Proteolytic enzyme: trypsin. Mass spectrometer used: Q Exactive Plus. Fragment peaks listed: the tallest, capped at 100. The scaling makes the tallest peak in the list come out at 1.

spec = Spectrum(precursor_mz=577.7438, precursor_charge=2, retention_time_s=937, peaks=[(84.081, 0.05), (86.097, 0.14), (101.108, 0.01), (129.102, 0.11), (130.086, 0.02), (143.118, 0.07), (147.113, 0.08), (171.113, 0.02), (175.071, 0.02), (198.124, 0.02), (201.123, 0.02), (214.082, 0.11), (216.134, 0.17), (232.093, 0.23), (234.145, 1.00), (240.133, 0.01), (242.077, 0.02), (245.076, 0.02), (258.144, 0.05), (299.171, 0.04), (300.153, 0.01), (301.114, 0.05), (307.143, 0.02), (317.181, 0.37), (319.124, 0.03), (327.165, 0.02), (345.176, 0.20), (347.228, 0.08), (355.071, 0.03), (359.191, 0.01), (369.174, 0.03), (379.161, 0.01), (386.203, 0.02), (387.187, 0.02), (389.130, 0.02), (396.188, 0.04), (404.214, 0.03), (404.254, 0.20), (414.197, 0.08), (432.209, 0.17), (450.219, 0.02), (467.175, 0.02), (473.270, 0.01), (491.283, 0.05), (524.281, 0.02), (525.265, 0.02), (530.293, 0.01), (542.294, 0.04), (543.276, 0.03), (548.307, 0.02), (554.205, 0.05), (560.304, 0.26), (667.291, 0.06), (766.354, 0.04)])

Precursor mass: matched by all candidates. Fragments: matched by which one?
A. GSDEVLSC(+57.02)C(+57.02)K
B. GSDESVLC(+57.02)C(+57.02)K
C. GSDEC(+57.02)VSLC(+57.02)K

GSDEVLSC(+57.02)C(+57.02)K, option A.

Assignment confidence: firm, 99%
Peak assignments:
84.08 imm K-NH3
86.10 imm L/I
101.11 imm K
129.10 y1-H2O
130.09 y1-NH3
147.11 y1
232.09 a3
242.08 b3-H2O
307.14 y2
389.13 b4
467.18 y3
554.21 y4
667.29 y5
766.35 y6